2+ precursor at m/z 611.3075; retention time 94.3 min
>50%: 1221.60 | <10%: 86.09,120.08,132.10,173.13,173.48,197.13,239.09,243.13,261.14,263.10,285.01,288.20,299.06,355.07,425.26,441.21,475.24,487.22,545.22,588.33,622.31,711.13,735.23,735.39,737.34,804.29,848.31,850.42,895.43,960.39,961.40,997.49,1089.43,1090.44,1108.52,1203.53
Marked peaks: y1 (132.10), y2 (288.20), y3 (425.26), y4 (588.33), y5 (735.39), y6 (850.42), y7 (997.49), b4 (487.22), a2 (197.13), precursor (1221.60), immonium L/I (86.09), immonium F (120.08)
What it could be: {"[Gln->pyro-Glu]-QLFDFYHRI": "99%"}
Modified residues: cyclisation to pyroglutamate on the N-terminus; Calculated monoisotopic mass: 1220.5978 Da; Precursor error: +2.1 ppm; Bond coverage: 7 of 8; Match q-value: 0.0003; Source protein: Galectin-related protein (LGALSL, Q3ZCW2); Location: 143-151; Protein's organism: Homo sapiens; Measured neutral mass: 1220.600 Da

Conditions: Sample organism: Homo sapiens. The sample: run type: fraction series; strain: SK-N-MC expressing HLA-A*02:01; material: cells; health: Ewing sarcoma; treatment: untreated; extract: HLA class I peptides (bb7.2 immunoprecipitation); fraction: 10. Sample preparation did not include digestion with a protease. Acquired on Orbitrap Fusion.